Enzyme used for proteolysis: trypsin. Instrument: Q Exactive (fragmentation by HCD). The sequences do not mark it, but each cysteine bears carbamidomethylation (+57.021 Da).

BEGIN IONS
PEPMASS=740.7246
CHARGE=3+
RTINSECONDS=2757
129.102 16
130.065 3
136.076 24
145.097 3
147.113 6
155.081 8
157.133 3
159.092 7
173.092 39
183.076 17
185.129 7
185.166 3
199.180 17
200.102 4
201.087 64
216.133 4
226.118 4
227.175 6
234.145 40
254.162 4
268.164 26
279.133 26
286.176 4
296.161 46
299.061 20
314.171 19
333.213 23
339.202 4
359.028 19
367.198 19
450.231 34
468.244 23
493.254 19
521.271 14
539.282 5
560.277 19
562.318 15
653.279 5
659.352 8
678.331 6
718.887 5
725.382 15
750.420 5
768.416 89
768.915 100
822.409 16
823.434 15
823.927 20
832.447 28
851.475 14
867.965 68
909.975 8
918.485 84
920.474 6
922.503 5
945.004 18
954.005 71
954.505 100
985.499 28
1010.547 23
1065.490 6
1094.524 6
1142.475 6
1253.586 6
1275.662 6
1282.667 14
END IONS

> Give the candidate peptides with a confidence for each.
{"EALATAQPRPVTPYYTQVSK": "99%"}

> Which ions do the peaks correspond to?
768.915,y(13)++ iso1
954.505,y(17)++ iso1
768.416,y(13)++
918.485,y(16)++
954.005,y(17)++
867.965,y(15)++
201.087,b(2)
296.161,b(3)-H2O
234.145,y(2)
173.092,a(2)
832.447,y(14)++
985.499,y(8)
136.076,immonium Y
468.244,b(5)-H2O
333.213,y(3)
1010.547,y(18)++
823.927,y(14)-NH3++
493.254,y(8)++
367.198,b(4)-H2O
314.171,b(3)
945.004,y(17)-H2O++
183.076,b(2)-H2O
129.102,y(1)-H2O
823.434,y(14)-H2O++
562.318,y(5)
725.382,y(6)
1282.667,y(11)
909.975,y(16)-NH3++
185.129,int. AL
147.113,y(1)
539.282,b(6)-H2O
286.176,a(3)
254.162,int. PR
200.102,int. AQ
226.118,int. QP
216.133,y(2)-H2O
157.133,int. AL-CO

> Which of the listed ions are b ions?
b2 and b3.